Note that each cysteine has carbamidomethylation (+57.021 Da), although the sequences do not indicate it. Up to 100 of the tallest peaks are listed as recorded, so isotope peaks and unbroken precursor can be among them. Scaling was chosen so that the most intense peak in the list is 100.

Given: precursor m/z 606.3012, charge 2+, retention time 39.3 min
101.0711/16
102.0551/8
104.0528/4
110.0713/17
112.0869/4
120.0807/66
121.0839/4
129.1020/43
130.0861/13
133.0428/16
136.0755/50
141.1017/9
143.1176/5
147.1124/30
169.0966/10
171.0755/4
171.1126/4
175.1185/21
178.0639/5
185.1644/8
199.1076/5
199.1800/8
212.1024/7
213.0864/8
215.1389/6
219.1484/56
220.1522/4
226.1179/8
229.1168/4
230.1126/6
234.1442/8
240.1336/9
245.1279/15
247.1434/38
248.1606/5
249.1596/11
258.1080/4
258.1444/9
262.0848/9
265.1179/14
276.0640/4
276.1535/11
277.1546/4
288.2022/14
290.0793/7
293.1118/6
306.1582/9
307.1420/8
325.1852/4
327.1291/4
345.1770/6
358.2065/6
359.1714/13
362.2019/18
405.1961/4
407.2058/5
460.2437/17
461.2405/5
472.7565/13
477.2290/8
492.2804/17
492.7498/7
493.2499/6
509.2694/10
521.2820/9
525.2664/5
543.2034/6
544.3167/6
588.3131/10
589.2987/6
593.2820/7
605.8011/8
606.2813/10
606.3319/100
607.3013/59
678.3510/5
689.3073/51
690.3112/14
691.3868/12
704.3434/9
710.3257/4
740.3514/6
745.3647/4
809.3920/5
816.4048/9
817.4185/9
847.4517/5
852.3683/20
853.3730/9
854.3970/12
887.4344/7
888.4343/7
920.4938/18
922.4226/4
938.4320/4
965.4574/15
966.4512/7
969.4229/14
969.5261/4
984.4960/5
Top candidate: FVIYPDNSEK
Est. probability: 99%
Mods: none
Mass error: +0.7 ppm
Explained intensity: 37%
Backbone bonds with an ion: 6 of 9
From protein: UPF0160 protein MYG1, mitochondrial-like (LOC116308081, A0A6P8J2W5)
Neutral mass: 1210.588 Da
Order not shown by the fragments: F1-V2, P5-D6, N7-S8
Marked peaks: 102.0551 [imm. E]; 120.0807 [imm. F]; 121.0839 [imm. F isotope]; 129.1020 [y1-H2O+]; 130.0861 [y1-NH3+]; 136.0755 [imm. Y]; 147.1124 [y1+]; 219.1484 [a2+]; 220.1522 [a2+ isotope]; 247.1434 [b2+]; 258.1444 [y2-H2O+]; 276.1535 [y2+]; 277.1546 [y2+ isotope]; 327.1291 [int PDN]; 345.1770 [y3-H2O+]; 477.2290 [y4+]; 543.2034 [int PDNSE]; 689.3073 [y6+]; 690.3112 [y6+ isotope]; 852.3683 [y7+]; 853.3730 [y7+ isotope]; 965.4574 [y8+]

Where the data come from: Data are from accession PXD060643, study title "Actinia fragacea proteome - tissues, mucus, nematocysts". organism=Actinia fragacea. Recorded for this sample: material: nematocysts; extract: SDT buffer protein extract, trypsin digest. Digestion of the proteins employed trypsin. The instrument in this experiment was Q Exactive HF.